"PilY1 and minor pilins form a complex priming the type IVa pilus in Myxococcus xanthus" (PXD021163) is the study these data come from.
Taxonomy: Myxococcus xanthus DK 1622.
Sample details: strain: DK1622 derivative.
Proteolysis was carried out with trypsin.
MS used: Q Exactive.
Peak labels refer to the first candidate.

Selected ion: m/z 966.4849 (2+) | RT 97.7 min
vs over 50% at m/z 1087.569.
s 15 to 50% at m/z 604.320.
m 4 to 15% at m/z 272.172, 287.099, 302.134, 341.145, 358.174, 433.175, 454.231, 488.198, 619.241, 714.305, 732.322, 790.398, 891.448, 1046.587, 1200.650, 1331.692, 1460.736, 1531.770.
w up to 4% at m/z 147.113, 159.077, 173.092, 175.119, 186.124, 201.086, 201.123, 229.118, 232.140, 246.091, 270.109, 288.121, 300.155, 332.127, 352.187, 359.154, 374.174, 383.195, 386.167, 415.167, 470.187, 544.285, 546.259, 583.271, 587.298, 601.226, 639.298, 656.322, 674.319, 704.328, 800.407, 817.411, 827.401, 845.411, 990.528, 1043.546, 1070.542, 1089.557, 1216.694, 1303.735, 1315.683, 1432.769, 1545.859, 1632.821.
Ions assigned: 175.119 y1, 232.140 y2, 604.320 y5, 790.398 y6, 891.448 y7, 1087.569 y9, 544.285 y9 2+, 1200.650 y10, 1331.692 y11, 1460.736 y12, 1531.770 y13, 1632.821 y14, 229.118 b2, 300.155 b3, 732.322 b7, 845.411 b8, 587.298 y5-NH3, 1070.542 y9-NH3, 383.195 b4-H2O, 454.231 b5-H2O, 583.271 b6-H2O, 714.305 b7-H2O, 827.401 b8-H2O, 201.123 a2, 704.328 a7, 817.411 a8, 173.092 int AT, 201.086 int AE, 270.109 int N[+0.9840]AT-H2O, 288.121 int N[+0.9840]AT, 302.134 int TAE, 332.127 int AEM, 359.154 int N[+0.9840]ATA, 374.174 int EMI, 433.175 int TAEM
Match: LN[+0.9840]ATAEMIPVTWPQFGR - 98%
Modifications: deamidation on N2 | Elemental formula: C88H134N22O25S | Theoretical neutral mass: 1930.9611 Da | Bond coverage: 12 of 16 | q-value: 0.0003 | Protein: Glycine dehydrogenase (decarboxylating) (gcvP, Q1D7X2) | Protein positions: 519-535 | Organism: Myxococcus xanthus | Residues the ladder does not order: L1-N2, P9-V10, P13-F15